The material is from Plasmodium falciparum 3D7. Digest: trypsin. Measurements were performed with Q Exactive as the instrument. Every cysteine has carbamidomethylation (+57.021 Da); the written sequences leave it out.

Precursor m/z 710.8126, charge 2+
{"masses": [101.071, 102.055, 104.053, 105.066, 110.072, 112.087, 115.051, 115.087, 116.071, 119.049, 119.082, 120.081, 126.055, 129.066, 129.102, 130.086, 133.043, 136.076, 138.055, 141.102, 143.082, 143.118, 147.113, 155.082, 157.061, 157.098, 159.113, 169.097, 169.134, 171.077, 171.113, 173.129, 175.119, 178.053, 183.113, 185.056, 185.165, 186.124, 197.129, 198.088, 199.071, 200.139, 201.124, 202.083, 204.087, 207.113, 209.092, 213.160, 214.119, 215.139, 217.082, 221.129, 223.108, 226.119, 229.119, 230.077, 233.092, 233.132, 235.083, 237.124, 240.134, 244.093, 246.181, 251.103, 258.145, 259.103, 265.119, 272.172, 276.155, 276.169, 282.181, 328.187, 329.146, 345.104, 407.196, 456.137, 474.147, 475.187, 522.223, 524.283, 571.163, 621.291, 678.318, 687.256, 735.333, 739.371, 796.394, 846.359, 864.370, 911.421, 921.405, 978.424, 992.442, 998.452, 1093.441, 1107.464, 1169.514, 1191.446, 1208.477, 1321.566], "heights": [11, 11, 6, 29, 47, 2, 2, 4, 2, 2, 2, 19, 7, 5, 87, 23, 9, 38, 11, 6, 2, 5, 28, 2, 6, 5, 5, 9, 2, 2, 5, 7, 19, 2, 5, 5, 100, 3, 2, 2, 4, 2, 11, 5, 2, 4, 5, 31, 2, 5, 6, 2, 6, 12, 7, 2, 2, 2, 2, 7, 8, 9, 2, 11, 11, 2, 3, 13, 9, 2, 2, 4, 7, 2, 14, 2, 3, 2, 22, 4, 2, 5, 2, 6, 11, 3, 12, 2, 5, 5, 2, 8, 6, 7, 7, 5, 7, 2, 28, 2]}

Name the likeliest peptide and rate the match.
VLDDNENVDMEK (high)

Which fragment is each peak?
147.113: y1 +K; 276.155: y2 +E; 407.196: y3 +M; 522.223: y4 +D; 621.291: y5 +V; 735.333: y6 +N; 864.370: y7 +E; 978.424: y8 +N; 1093.441: y9 +D; 1208.477: y10 +D; 1321.566: y11 +L; 213.160: b2 +VL; 328.187: b3 +D; 129.102: y1-H2O; 130.086: y1-NH3; 258.145: y2-H2O; 846.359: y7-H2O; 1191.446: y10-NH3; 185.165: a2; 329.146: int. NVD; 345.104: int. DDN; 474.147: int. DDNE; 475.187: int. VDME; 102.055: imm(E); 104.053: imm(M)